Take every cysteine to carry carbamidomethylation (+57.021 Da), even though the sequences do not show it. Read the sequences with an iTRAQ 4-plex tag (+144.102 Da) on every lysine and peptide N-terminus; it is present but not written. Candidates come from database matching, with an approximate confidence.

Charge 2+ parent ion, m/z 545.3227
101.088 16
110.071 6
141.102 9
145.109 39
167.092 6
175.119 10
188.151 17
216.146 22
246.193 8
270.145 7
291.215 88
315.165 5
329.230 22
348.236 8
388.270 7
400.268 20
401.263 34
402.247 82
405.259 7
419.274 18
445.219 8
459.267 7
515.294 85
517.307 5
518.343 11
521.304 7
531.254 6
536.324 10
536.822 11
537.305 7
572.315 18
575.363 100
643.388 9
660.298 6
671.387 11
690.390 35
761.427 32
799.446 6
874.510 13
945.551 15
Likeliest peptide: ALADGVQK (0.90)
PTMs: only the fixed ones
Calculated monoisotopic mass: 1088.6433 Da
Mass error: -11.5 ppm
Explained intensity: 82%
Backbone bonds with an ion: 7 of 7
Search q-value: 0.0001
Taxon: Homo sapiens
Neutral mass: 1088.631 Da
Order not shown by the fragments: none
Annotation: 575.363 (y4+), 291.215 (y1+), 515.294 (b4+), 402.247 (y2-NH3+), 145.109 (tag ion), 690.390 (y5+), 401.263 (y2-H2O+), 761.427 (y6+), 216.146 (b1+), 329.230 (b2+), 400.268 (b3+), 419.274 (y2+), 572.315 (b5+), 188.151 (a1+), 874.510 (y7+), 536.822 (prec-H2O++ 13C), 518.343 (y3+), 671.387 (b6+), 536.324 (prec-H2O++), 643.388 (a6+), 799.446 (b7+)

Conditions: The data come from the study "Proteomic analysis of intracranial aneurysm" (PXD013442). organism=Homo sapiens. Conditions of this sample: material: brain vessel tissue; groups in itraq mix: control and three intracranial aneurysm subgroups (pooled). The protease here was trypsin. Instrument and fragmentation method: LTQ Orbitrap, HCD.